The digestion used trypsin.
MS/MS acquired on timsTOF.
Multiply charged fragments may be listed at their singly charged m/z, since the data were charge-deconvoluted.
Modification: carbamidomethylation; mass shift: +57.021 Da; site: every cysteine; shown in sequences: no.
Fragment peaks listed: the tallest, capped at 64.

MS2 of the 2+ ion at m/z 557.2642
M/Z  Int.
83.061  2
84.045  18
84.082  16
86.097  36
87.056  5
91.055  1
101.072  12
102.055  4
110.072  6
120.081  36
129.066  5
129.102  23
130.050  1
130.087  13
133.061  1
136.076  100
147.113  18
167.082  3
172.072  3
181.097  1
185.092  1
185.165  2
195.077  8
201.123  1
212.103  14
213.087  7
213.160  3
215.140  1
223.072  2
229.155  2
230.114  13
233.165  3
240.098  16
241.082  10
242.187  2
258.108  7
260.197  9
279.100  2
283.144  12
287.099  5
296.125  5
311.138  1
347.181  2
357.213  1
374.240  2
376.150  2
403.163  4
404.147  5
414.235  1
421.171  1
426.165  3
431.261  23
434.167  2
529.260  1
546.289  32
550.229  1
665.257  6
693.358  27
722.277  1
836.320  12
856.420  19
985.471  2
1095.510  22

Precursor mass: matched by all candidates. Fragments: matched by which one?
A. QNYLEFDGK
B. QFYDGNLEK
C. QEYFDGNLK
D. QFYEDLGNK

QEYFDGNLK, option C. b and y ions matched in the spectrum: 2 for A, 2 for B, 11 for C and 4 for D.

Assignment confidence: 0.99
Fragment ions:
y1+: 147.113
y2+: 260.197
y3+: 374.240
y4+: 431.261
y5+: 546.289
y6+: 693.358
y6++: 347.181
y7+: 856.420
y8+: 985.471
b2+: 258.108
b3+: 421.171
y1-H2O+: 129.102
y1-NH3+: 130.087
y2-H2O+: 242.187
y3-NH3+: 357.213
y4-NH3+: 414.235
y5-NH3+: 529.260
b2-H2O+: 240.098
b2-NH3+: 241.082
b3-H2O+: 403.163
b3-NH3+: 404.147
b4-H2O+: 550.229
b5-H2O+: 665.257
b6-H2O+: 722.277
b7-H2O+: 836.320
a1+: 101.072
a2+: 230.114
internal GN: 172.072
internal YF-CO: 283.144
internal DGN: 287.099
internal YF: 311.138
internal YFD: 426.165
internal FDGN: 434.167
immonium E-H2O: 84.045
immonium K-NH3: 84.082
immonium L/I: 86.097
immonium N: 87.056
immonium E: 102.055
immonium F: 120.081
immonium Y: 136.076